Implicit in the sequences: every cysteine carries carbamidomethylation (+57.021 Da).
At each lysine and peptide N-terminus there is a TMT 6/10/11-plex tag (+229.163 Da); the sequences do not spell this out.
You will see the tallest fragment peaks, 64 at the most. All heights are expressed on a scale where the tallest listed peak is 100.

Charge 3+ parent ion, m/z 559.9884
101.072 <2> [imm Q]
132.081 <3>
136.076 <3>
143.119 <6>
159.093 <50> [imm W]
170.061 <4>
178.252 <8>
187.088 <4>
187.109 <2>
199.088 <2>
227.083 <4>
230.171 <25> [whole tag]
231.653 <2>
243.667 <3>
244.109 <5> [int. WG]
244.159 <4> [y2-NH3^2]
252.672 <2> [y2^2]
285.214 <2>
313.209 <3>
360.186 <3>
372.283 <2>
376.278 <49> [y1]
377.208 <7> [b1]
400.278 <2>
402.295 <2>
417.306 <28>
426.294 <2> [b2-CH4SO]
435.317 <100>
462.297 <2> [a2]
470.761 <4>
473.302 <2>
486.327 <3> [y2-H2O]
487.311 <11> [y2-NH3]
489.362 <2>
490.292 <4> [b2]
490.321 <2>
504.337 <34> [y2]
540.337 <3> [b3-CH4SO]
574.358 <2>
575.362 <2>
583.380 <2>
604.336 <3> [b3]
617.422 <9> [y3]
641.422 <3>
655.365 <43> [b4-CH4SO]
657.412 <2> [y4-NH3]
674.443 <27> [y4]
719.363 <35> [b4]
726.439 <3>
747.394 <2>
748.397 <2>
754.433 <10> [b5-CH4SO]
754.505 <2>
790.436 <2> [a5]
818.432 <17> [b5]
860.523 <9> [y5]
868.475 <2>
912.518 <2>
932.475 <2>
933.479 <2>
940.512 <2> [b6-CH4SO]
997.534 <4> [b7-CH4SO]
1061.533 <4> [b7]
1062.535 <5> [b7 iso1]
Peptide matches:
1. M(ox)INDVWGLQK (confident)
Backbone bonds with an ion: 9 of 9
From protein: Dihydropteroate synthase (Dhaf_0151, B8FZD6)
Location: 239-248
Measured neutral mass: 1676.943 Da
Cleavage: one end was not made by the enzyme
Residues the ladder does not order: none

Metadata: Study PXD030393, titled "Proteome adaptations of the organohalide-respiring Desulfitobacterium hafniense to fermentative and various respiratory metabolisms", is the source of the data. In terms of species, the sample is from Desulfitobacterium hafniense DCB-2. The proteins underwent trypsin digestion. Mass spectrometer Orbitrap Fusion Lumos, fragmentation HCD.